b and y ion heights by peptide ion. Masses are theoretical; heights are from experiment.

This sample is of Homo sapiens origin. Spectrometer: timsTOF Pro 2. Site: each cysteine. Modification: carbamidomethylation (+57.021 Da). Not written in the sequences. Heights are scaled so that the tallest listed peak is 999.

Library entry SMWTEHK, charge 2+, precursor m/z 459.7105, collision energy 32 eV
(284.172,842) y2
(413.214,444) y3
(506.207,453) b4
(514.262,629) y4
(700.341,999) y5
(831.382,814) y6

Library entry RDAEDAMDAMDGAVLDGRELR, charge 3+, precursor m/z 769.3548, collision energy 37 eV
(288.203,471) y2
(395.163,647) b7^2
(417.246,695) y3
(429.743,471) y7^2
(452.677,400) b8^2
(479.277,320) y8^2
(514.796,831) y9^2
(543.307,999) y10^2
(587.242,448) b5
(630.368,464) y5
(658.279,352) b6
(675.258,536) b13^2
(701.859,623) y13^2
(724.793,703) b14^2
(745.395,480) y6
(789.320,320) b7
(858.479,416) y7
(904.346,448) b8
(917.925,464) y17^2
(975.384,104) b9
(1009.931,448) b19^2
(1017.965,503) y19^2
(1066.473,719) b20^2
(1075.478,424) y20^2
(1221.451,336) b11

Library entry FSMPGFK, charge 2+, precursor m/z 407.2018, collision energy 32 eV
(294.181,607) y2
(351.203,999) y3
(448.255,880) y4
(579.296,363) y5
(666.328,318) y6

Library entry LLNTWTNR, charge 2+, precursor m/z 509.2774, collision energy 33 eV
(289.162,343) y2
(390.210,912) y3
(576.289,479) y4
(677.337,347) y5
(791.379,999) y6
(904.464,330) y7

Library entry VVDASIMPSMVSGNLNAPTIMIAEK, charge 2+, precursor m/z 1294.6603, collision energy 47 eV
(585.324,860) b6
(591.317,958) y5
(704.401,999) y6
(716.365,833) b7
(902.502,736) y8
(973.539,930) y9
(1130.558,125) b11
(1557.830,652) y15

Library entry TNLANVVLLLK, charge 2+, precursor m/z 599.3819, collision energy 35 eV
(329.182,624) b3
(486.365,999) y4
(585.433,552) y5
(684.502,572) y6
(798.545,656) y7
(869.582,395) y8
(982.666,541) y9

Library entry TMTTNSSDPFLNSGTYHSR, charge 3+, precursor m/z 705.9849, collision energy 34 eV
(233.095,415) b2
(334.143,415) b3
(360.675,931) y6^2
(399.210,415) y3
(461.212,626) y8^2
(562.273,601) y4
(636.266,178) b6
(639.815,804) y11^2
(663.321,229) y5
(720.342,550) y6
(740.844,364) y13^2
(784.360,999) y14^2
(807.374,372) y7
(838.325,347) b8
(841.382,601) y15^2
(921.417,262) y8
(942.430,584) y17^2
(1034.501,432) y9
(1181.570,533) y10
(1278.623,169) y11
(1567.714,76) y14

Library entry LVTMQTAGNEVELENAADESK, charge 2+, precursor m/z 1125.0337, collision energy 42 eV
(445.248,305) b4
(549.251,677) y5
(573.307,223) b5
(734.332,388) y7
(863.374,454) y8
(976.458,999) y9
(1045.498,314) b10
(1105.501,281) y10
(1144.567,512) b11

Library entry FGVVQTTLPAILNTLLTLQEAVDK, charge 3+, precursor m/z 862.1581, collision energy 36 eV
(262.140,855) y2
(508.785,865) y9^2
(531.293,311) b5
(561.288,832) y5
(689.346,766) y6
(802.430,344) y7
(846.472,799) b8
(903.478,533) y8
(1014.562,222) b10
(1016.562,255) y9
(1091.620,999) y20^2
(1127.646,644) b11
(1129.646,510) y10
(1230.694,710) y11

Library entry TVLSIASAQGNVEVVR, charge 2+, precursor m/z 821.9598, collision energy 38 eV
(314.207,874) b3
(585.361,999) b6
(672.393,937) b7
(715.410,562) y6
(743.430,671) b8
(772.431,562) y7
(900.490,656) y8
(1058.559,859) y10
(1129.596,484) y11

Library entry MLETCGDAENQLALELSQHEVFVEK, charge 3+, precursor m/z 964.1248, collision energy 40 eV
(245.132,710) b2
(374.174,888) b3
(475.222,677) b4
(522.292,999) y4
(608.322,899) y10^2
(764.904,633) y13^2
(807.301,810) b7
(942.497,633) y16^2
(1015.521,333) y8
(1042.537,422) y18^2
(1100.050,477) y19^2
(1128.561,766) y20^2
(1208.576,733) y21^2
(1259.100,943) y22^2
(1323.621,344) y23^2